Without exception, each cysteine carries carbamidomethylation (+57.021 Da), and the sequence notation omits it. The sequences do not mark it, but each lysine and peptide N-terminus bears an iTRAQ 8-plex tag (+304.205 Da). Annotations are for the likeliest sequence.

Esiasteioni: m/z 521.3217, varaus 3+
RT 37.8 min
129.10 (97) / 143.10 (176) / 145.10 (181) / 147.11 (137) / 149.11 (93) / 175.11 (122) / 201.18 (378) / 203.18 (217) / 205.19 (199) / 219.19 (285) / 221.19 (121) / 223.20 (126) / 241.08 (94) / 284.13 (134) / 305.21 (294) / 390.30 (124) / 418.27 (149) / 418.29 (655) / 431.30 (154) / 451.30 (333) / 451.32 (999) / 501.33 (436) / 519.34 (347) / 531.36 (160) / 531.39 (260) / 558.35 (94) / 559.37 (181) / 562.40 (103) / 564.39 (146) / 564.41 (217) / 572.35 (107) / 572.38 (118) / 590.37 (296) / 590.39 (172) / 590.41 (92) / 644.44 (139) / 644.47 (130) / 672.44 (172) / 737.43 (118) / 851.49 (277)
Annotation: 451.32 = y_1, 418.29 = b_1, 501.33 = b_2-H2O, 519.34 = b_2, 851.49 = b_6, 564.41 = y_2, 590.39 = b_3, 390.30 = a_1, 562.40 = a_3
Assignment: LTAFGGFLK, 0.99
Molecular formula: C61[13C]14H120N16[15N]2O17; Calculated mass: 1560.9489 Da; Precursor mass error: -3.6 ppm; Bond coverage: 6 of 8; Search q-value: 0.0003; Protein's organism: Felis catus

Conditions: The sample originates from Felis catus. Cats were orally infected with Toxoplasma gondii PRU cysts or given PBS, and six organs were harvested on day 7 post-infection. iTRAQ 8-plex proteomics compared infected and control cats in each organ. Experimental condition: time: 7 days post-infection. Protease used: trypsin. Source instrument: TripleTOF 5600.